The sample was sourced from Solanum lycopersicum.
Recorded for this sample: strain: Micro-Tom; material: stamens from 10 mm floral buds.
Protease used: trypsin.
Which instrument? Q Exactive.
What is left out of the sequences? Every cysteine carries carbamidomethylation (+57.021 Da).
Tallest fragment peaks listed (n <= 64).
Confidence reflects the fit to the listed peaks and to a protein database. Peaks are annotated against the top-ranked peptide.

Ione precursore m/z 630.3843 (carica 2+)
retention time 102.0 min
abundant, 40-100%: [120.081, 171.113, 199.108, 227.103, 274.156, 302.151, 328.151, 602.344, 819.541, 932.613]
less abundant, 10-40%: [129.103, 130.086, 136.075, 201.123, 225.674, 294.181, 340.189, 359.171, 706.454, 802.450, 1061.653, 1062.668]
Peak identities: F immonium (120.081); y1-H2O (129.103); y1-NH3 (130.086); a2 (171.113); b2 (199.108); internal-IS (201.123); internal-PE (227.103); y2 (294.181); b3 (328.151); internal-PEI (340.189); y6 (706.454); y7 (819.541); y8 (932.613); y9 (1061.653)
Peptide: TPEILLISVFK (99%)
Mods: none; Precursor mass error: +0.3 ppm; Bonds covered: 5 of 10; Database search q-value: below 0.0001; Species: Solanum lycopersicum; Precursor neutral mass: 1258.754 Da; Residues whose order the peaks leave open: T1-P2, L6-V9, F10-K11